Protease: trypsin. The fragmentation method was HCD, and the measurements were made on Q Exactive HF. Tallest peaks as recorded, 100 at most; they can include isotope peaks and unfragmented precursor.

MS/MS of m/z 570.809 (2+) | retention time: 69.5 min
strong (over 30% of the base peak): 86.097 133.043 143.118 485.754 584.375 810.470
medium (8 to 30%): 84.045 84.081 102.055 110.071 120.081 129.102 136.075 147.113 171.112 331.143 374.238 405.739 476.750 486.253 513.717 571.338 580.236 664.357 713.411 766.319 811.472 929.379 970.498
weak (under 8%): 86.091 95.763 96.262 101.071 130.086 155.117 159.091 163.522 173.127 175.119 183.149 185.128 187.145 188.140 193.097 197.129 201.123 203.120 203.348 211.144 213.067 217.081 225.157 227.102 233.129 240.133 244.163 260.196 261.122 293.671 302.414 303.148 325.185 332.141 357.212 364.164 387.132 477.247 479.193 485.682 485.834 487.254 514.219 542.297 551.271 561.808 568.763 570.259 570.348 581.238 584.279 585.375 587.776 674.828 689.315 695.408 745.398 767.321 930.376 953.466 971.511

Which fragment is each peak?
84.045 → immonium E-H2O
84.081 → immonium K-NH3
86.097 → immonium L/I
102.055 → immonium E
129.102 → y1-H2O
130.086 → y1-NH3
133.043 → immonium C(cam)
143.118 → a2
147.113 → y1
171.112 → b2
183.149 → int. PI-CO
211.144 → int. PI
227.102 → int. PE
260.196 → y2
303.148 → a3
325.185 → int. PIN
331.143 → b3
357.212 → y6²⁺
374.238 → y3
387.132 → int. C[Carbamidomethyl]PE
405.739 → y7²⁺
476.750 → y8-H2O²⁺
477.247 → y8-H2O²⁺ isotope
485.754 → y8²⁺
486.253 → y8²⁺ isotope
542.297 → y9²⁺
584.375 → y5
585.375 → y5 isotope
695.408 → y6-H2O
713.411 → y6
810.470 → y7
811.472 → y7 isotope
953.466 → y8-NH3
970.498 → y8

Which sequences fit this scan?
- GIC[Carbamidomethyl]PEPINLK [0.99]

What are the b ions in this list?
b2 and b3.

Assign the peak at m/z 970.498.
m/z 970.498 is y8: the last 8 residues (CPEPINLK), charge 1+.

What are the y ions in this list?
y1, y2, y3, y5, y6, y7, y8 and y9.